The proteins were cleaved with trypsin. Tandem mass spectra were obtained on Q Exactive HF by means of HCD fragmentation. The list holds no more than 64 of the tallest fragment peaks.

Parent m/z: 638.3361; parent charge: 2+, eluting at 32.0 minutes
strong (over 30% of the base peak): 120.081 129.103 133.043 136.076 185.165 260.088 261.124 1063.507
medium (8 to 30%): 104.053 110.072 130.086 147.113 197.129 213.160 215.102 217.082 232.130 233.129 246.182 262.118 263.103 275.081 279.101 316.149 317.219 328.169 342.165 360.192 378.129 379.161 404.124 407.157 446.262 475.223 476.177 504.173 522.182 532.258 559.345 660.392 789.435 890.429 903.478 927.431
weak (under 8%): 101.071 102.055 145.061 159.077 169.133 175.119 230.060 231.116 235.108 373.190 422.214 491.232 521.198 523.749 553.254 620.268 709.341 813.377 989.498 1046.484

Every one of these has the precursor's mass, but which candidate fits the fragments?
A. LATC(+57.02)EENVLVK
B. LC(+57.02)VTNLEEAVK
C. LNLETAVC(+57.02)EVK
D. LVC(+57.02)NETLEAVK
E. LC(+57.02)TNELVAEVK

Chosen: D (LVC(+57.02)NETLEAVK). The counts of b and y ions that match are 2 for A, 6 for B, 2 for C, 12 for D and 3 for E.

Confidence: 0.99
What each peak is:
185.17: a2
1063.51: y9
133.04: Imm-C(cam)
129.10: y1-18
147.11: y1
903.48: y8
213.16: b2
317.22: y3
660.39: y6
446.26: y4
789.44: y7
130.09: y1-17
559.35: y5
532.26: y9^2
404.12: internal C(+57.02)NE
246.18: y2
813.38: b7-17
1046.48: y9-17
373.19: b3
102.06: Imm-E
523.75: y9-17^2